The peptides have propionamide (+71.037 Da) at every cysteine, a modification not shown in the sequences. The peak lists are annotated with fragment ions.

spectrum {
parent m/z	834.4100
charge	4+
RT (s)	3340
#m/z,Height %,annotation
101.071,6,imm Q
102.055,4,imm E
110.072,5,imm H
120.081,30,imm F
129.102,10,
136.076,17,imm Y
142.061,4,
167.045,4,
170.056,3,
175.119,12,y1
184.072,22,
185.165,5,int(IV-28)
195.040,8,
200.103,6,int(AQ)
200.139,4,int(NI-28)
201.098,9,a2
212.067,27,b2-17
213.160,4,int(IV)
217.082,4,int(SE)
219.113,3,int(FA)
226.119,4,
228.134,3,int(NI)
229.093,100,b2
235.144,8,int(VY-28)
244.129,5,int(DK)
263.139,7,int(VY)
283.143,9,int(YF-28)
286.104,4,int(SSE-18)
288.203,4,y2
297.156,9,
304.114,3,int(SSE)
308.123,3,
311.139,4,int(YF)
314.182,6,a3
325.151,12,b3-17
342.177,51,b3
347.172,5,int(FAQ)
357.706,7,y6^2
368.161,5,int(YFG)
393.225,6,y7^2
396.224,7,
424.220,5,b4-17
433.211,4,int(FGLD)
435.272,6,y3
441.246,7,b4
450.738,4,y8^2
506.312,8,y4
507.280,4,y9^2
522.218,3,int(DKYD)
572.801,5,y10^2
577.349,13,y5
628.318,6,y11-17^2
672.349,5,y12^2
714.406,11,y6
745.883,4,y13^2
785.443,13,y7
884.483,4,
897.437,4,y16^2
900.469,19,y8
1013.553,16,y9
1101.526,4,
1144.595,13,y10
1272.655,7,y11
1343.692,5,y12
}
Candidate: NNIVYFGLDKYDVSSEFAQMLDAHAAFLR, confident
PTMs: none
Molecular formula: C152H224N38O45S
Theoretical neutral mass: 3333.6128 Da
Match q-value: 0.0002
Precursor neutral mass: 3333.611 Da

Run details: Proteolysis: trypsin. Instrument used: Q Exactive.